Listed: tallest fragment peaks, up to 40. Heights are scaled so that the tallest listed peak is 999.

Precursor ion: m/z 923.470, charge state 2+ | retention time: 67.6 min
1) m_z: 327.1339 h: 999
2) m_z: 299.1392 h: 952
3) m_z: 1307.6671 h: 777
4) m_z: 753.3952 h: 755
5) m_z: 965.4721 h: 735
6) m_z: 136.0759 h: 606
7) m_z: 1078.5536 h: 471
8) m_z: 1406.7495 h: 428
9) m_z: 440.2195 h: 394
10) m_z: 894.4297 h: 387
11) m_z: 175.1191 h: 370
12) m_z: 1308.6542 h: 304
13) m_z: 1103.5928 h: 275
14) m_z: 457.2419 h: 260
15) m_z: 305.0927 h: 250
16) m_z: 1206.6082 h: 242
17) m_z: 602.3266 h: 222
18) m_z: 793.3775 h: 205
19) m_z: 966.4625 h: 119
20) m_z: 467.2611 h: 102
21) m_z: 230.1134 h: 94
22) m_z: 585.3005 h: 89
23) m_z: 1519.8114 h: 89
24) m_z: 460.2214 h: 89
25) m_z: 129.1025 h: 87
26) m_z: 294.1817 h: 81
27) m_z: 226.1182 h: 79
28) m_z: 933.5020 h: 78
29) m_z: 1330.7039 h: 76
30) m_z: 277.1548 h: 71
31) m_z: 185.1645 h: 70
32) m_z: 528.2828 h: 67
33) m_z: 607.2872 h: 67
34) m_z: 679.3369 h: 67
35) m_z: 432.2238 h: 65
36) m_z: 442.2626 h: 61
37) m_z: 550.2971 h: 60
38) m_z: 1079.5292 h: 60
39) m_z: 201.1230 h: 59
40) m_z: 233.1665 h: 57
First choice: YYIVTQLATGGELFDR
Confidence in the match: secure
PTMs: none | Formula: C85H128N20O26 | Monoisotopic mass: 1844.9309 Da | Matched intensity: 68% | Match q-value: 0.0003 | Protein match: calcium/calmodulin-dependent protein kinase (SMACR_04619, A0A8S9A796) | Protein positions: 92-107 | Order taken from the database: L13-D15
Interpreted peaks: 136.0759 is immonium Y; 175.1191 is y(1); 201.1230 is internal-VT; 230.1134 is internal-TQ; 277.1548 is internal-YI; 299.1392 is a(2); 327.1339 is b(2); 440.2195 is b(3); 442.2626 is internal-IVTQ; 550.2971 is y(4); 679.3369 is y(5); 793.3775 is y(7); 894.4297 is y(8); 965.4721 is y(9); 1078.5536 is y(10); 1206.6082 is y(11); 1307.6671 is y(12); 1406.7495 is y(13); 1519.8114 is y(14)

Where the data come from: Sample: Sordaria macrospora. The sample: genotype: wild type; medium: SWG medium. For digestion, trypsin was used. Instrument: Q Exactive HF (fragmentation by HCD).